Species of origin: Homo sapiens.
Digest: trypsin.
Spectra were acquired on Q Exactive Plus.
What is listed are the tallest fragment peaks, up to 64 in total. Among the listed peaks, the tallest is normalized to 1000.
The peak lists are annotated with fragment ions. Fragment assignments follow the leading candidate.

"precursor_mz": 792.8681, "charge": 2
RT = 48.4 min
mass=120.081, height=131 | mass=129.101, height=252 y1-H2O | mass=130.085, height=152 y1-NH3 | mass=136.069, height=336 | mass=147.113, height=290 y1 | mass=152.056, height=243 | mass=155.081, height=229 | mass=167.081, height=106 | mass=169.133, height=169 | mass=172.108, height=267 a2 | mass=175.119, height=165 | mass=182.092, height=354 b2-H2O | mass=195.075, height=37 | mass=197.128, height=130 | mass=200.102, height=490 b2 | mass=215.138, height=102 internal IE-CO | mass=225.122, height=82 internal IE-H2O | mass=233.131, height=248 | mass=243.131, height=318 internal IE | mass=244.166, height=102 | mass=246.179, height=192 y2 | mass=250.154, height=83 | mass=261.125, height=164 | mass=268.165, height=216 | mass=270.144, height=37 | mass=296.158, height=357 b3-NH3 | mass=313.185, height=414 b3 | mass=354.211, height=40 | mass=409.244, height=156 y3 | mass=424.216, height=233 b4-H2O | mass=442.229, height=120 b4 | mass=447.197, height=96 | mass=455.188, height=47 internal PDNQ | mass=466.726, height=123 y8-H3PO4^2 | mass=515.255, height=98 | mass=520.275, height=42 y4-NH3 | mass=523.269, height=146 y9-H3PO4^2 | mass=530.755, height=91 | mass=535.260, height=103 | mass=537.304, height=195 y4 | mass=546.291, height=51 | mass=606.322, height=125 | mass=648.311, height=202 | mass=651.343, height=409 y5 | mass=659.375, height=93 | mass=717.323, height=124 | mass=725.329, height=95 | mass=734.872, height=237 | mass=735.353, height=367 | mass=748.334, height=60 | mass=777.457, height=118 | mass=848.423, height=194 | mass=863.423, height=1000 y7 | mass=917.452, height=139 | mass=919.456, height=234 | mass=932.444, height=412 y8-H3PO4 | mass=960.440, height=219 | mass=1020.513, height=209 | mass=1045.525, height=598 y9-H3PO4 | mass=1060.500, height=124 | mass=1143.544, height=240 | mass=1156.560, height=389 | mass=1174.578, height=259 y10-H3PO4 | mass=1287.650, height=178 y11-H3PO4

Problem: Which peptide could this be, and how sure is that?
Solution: QAIELS[+79.9663]PDNQYVK
ID confidence: firm
Also possible: none in contention

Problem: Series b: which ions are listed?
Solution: b2, b3 and b4.

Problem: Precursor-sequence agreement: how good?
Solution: Calculation gives m/z 792.8689, hence an error of -1.0 ppm.